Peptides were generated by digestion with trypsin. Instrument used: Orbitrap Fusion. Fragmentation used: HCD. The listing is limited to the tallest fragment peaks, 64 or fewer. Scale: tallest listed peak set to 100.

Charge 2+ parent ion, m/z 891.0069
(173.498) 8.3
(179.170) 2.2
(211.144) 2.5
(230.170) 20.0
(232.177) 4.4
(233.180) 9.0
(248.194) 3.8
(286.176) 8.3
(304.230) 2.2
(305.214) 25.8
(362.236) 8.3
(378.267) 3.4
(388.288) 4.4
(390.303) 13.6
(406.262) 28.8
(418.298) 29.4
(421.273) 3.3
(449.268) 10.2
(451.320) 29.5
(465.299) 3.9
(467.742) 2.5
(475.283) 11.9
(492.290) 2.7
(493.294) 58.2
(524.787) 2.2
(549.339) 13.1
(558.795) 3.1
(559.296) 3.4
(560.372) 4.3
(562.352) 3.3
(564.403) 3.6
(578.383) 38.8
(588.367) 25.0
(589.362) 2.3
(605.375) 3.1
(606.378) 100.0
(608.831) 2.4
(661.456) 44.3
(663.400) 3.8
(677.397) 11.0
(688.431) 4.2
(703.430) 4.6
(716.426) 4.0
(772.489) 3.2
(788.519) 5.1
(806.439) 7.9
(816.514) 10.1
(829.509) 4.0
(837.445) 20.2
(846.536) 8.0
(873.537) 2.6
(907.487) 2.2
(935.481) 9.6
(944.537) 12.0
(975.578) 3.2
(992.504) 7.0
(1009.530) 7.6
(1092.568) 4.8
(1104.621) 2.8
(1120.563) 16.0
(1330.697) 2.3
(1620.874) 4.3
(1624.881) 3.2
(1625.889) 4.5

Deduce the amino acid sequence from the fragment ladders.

The precursor ion at m/z 891.0069 carries charge 2+, so its neutral mass is 1779.999 Da.

y ions in order from the C-terminus, measured from water plus a proton (19.018):
y1 451.320: +432.302 = K(+304.21)
y2 564.403: +113.083 = L/I
y3 661.456: +97.053 = P
y5 846.536: +185.080 = a gap that could be A + N, or G + Q
y6 975.578: +129.042 = E
y7 1104.621: +129.043 = E
Step from the final y ion to the whole peptide (MH+): 676.39 = possibly W + W, after taking off the terminal +304.21

b ladder, starting at 1.007 for a proton, read from the N-terminus:
b1 418.298: +417.291 = L/I with the terminal +304.21
b2 549.339: +131.041 = M
b3 677.397: +128.058 = Q
b4 806.439: +129.042 = E
b5 935.481: +129.042 = E
b6 992.504: +57.023 = G
b7 1120.563: +128.059 = Q
b9 1330.697: +210.134 = a gap that could be L/I + P
From the final b ion to the whole peptide (MH+ minus water): 432.30 = K(+304.21)

The peptide matched here is (tmtpro)-IMQEEGQPLK(tmtpro); its mass is calculated as 1780.005 Da. The masses do not tell L from I, so that choice is not read from the ladders.

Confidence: 0.99
Ion assignments:
m/z 451.320: y1+
m/z 564.403: y2+
m/z 661.456: y3+
m/z 846.536: y5+
m/z 975.578: y6+
m/z 1104.621: y7+
m/z 418.298: b1+
m/z 549.339: b2+
m/z 677.397: b3+
m/z 806.439: b4+
m/z 935.481: b5+
m/z 992.504: b6+
m/z 1120.563: b7+
m/z 1330.697: b9+
m/z 772.489: y4-NH3+
m/z 829.509: y5-NH3+
m/z 390.303: a1+
m/z 907.487: a5+
m/z 1092.568: a7+
m/z 305.214: tag ion